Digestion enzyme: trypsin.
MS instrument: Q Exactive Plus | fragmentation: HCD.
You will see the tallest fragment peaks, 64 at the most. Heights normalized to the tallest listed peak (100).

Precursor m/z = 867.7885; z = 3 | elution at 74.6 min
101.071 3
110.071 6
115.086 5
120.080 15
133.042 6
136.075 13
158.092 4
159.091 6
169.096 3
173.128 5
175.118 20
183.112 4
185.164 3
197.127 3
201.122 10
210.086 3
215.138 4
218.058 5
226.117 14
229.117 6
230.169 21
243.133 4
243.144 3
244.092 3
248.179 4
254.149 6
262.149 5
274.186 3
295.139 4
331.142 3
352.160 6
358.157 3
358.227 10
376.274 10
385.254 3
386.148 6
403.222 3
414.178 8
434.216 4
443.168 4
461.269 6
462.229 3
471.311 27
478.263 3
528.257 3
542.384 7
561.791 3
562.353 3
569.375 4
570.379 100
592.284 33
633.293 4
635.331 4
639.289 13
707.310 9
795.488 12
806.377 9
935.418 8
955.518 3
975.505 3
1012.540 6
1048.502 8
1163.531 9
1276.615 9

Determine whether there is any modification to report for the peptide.
Yes, namely a TMT 6/10/11-plex tag on the N-terminus, carbamidomethylation on C6 and carbamidomethylation on C19.

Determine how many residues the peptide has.
Residue count: 21.

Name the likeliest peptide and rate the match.
(tmt)-QLVPQC(cam)GLTVIDLEVDGTC(cam)VR (confidence 99%)

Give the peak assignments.
101.071 Q immonium | 133.042 C(cam) immonium | 158.092 y1-NH3 | 173.128 int(TV-CO) | 175.118 y1 | 183.112 int(TV-H2O) | 197.127 int(VP) | 201.122 int(TV) | 215.138 int(LT) | 218.058 int(C(cam)G) | 226.117 int(PQ) | 229.117 int(ID) | 230.169 tag ion | 243.133 int(LE) | 274.186 y2 | 331.142 int(C(cam)GL) | 358.157 int(DLE) | 358.227 b1 | 386.148 int(PQC(cam)) | 434.216 y3 | 443.168 int(PQC(cam)G) | 471.311 b2 | 542.384 a3 | 570.379 b3 | 592.284 y5 | 707.310 y6 | 795.488 b5 | 806.377 y7 | 935.418 y8 | 955.518 b6 | 1012.540 b7 | 1048.502 y9 | 1163.531 y10 | 1276.615 y11

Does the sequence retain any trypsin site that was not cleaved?
No site was missed.

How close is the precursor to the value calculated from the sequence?
We calculate m/z 867.7908, so the error is -2.6 ppm.